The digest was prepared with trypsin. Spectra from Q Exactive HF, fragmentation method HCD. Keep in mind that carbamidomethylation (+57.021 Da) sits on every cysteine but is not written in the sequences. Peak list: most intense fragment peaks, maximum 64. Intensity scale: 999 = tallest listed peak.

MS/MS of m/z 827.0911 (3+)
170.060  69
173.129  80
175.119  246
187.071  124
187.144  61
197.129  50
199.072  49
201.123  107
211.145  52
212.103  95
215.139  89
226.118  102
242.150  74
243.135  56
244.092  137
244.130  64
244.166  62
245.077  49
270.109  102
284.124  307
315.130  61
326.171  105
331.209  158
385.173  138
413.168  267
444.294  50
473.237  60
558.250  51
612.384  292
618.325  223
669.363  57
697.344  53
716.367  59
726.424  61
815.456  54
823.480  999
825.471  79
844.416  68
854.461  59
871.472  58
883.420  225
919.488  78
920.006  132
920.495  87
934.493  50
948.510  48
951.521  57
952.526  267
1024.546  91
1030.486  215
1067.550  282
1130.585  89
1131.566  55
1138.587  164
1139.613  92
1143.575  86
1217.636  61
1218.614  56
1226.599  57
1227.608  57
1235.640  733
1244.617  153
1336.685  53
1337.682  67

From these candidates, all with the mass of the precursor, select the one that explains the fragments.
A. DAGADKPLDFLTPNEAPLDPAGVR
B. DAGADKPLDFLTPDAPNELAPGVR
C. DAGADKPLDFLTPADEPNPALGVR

C fits best. Looking at matched b and y ions, we get 15 for A, 16 for B and 20 for C.

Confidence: 99%
Fragment annotation:
y1: 175.119
b2: 187.071
int(LT-CO): 187.144
int(LT-H2O): 197.129
int(PL): 211.145
int(PN): 212.103
int(LT): 215.139
int(ALG): 242.150
b3: 244.092
int(DK): 244.130
int(DE): 245.077
int(PAD): 284.124
b4: 315.130
int(PLD): 326.171
y3: 331.209
int(TPAD): 385.173
int(PADE): 413.168
y4: 444.294
int(PLDF): 473.237
b6: 558.250
y6: 612.384
y12++: 618.325
y7: 726.424
y8: 823.480
b9: 883.420
y9: 952.526
b10: 1030.486
y10: 1067.550
y11: 1138.587
b11: 1143.575
y12-H2O: 1217.636
y12-NH3: 1218.614
b12-H2O: 1226.599
b12-H2O 13C: 1227.608
y12: 1235.640
b12: 1244.617
y13: 1336.685
y13 13C: 1337.682